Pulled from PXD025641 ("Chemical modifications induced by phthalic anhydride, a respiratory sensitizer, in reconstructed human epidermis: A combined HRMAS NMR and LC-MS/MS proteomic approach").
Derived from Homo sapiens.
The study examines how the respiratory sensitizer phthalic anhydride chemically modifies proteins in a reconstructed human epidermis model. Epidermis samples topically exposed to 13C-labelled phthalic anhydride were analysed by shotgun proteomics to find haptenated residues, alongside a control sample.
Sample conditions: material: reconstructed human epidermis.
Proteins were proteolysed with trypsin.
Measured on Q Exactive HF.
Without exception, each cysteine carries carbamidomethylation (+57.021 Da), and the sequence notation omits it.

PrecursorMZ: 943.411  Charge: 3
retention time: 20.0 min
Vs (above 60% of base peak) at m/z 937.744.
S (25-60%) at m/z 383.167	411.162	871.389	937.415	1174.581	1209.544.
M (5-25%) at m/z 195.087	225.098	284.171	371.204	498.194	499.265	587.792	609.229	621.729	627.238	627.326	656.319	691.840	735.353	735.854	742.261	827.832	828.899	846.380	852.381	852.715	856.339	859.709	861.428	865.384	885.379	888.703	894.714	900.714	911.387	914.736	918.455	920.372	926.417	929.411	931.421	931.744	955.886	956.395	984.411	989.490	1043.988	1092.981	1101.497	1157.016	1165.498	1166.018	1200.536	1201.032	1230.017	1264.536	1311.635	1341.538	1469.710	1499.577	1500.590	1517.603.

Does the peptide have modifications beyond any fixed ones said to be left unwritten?
None to report.

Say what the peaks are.
937.74 (precursor-NH3+++) | 937.42 (precursor-H2O+++) | 1209.54 (y23++) | 411.16 (b4) | 383.17 (a4) | 1174.58 (y11) | 871.39 (y25+++) | 852.72 (y24+++ isotope) | 1101.50 (y21++) | 498.19 (b5) | 656.32 (y12++) | 1166.02 (y22++) | 918.46 (y8) | 1043.99 (y20++) | 989.49 (y9) | 1201.03 (y23-NH3++) | 852.38 (y24+++) | 735.85 (y14++ isotope) | 742.26 (b7) | 195.09 (internal GH) | 735.35 (y14++) | 1311.64 (y12) | 920.37 (b18++) | 284.17 (y2) | 627.24 (b6) | 371.20 (y3) | 861.43 (y7) | 1469.71 (y14) | 827.83 (b16++) | 956.40 (b19++ isotope) | 1200.54 (y23-H2O++) | 1517.60 (b15) | 1092.98 (y21-NH3++) | 587.79 (y11++) | 627.33 (y5) | 225.10 (internal HS) | 691.84 (y13++) | 609.23 (b6-H2O) | 1264.54 (b25-NH3++) | 955.89 (b19++) | 499.27 (y4) | 1500.59 (b15-NH3) | 1157.02 (y22-H2O++) | 856.34 (b17++) | 984.41 (b20++) | 1165.50 (b23++) | 1341.54 (b26++) | 621.73 (b12-H2O++) | 1499.58 (b15-H2O)

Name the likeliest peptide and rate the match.
SEGHSEDSDTQSVSAHGQAGPHQQSHK (almost certain)